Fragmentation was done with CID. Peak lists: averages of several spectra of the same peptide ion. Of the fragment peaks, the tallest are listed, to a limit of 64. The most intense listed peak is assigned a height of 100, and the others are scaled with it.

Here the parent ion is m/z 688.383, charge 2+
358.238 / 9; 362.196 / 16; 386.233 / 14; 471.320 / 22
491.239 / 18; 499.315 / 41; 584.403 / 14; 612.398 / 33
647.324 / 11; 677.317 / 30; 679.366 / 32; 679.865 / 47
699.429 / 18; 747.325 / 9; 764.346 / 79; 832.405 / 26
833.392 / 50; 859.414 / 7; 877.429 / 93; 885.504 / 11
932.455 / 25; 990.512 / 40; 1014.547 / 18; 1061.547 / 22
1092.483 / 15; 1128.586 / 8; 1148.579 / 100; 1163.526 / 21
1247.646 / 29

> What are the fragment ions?
362.20 y3, 491.24 y4, 677.32 y5, 764.35 y6, 877.43 y7, 990.51 y8, 1061.55 y9, 1148.58 y10, 1247.65 y11, 386.23 b4, 499.32 b5, 612.40 b6, 699.43 b7, 885.50 b8, 1014.55 b9, 1128.59 b10, 747.33 y6-17, 859.41 y7-18, 358.24 a4, 471.32 a5, 584.40 a6, 679.37 prec-18^2, 679.87 prec-17^2

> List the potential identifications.
KVSAILSWENTK (confidence 99%)